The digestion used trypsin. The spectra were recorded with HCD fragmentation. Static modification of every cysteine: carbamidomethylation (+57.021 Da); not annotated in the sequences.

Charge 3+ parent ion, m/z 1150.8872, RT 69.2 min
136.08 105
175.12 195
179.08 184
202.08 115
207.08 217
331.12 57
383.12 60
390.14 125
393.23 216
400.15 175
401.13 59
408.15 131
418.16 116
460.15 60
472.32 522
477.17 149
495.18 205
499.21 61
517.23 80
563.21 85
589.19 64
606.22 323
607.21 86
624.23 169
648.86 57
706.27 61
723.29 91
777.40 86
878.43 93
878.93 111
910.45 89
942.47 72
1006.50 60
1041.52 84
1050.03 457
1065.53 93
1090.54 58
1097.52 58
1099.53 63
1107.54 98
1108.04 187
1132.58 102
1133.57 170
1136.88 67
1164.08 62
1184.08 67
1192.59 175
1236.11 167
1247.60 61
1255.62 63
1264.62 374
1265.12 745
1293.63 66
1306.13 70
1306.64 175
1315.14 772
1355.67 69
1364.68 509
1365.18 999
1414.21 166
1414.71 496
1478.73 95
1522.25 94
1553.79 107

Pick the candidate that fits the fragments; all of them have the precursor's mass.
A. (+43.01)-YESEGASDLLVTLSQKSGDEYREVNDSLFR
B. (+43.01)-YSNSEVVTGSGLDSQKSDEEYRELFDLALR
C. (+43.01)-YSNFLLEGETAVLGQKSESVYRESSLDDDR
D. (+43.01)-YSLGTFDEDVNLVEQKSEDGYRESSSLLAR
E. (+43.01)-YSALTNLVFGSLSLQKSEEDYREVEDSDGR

Answer: B, (+43.01)-YSNSEVVTGSGLDSQKSDEEYRELFDLALR.

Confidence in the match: 0.99
Marked peaks: 136.08 = imm. Y, 175.12 = y_1, 179.08 = a_1, 202.08 = internal SN, 207.08 = b_1, 331.12 = internal NSE, 390.14 = b_3-H2O, 408.15 = b_3, 418.16 = internal SNSE, 472.32 = y_4, 477.17 = b_4-H2O, 495.18 = b_4, 606.22 = b_5-H2O, 624.23 = b_5, 706.27 = b_6-NH3, 723.29 = b_6, 777.40 = y_12++, 878.43 = y_14++, 878.93 = y_14++ M+1, 942.47 = y_15++, 1006.50 = y_16++, 1041.52 = y_17-NH3++, 1050.03 = y_17++, 1107.54 = y_18++, 1108.04 = y_18++ M+1, 1164.08 = y_19++, 1184.08 = y_20-NH3++, 1192.59 = y_20++, 1236.11 = y_21++, 1255.62 = y_22-H2O++, 1264.62 = y_22++, 1265.12 = y_22++ M+1, 1306.13 = y_23-H2O++, 1306.64 = y_23-NH3++, 1315.14 = y_23++, 1355.67 = y_24-H2O++, 1364.68 = y_24++, 1365.18 = y_24++ M+1, 1414.21 = y_25++, 1414.71 = y_25++ M+1, 1478.73 = y_26++, 1522.25 = y_27++, 1553.79 = y_12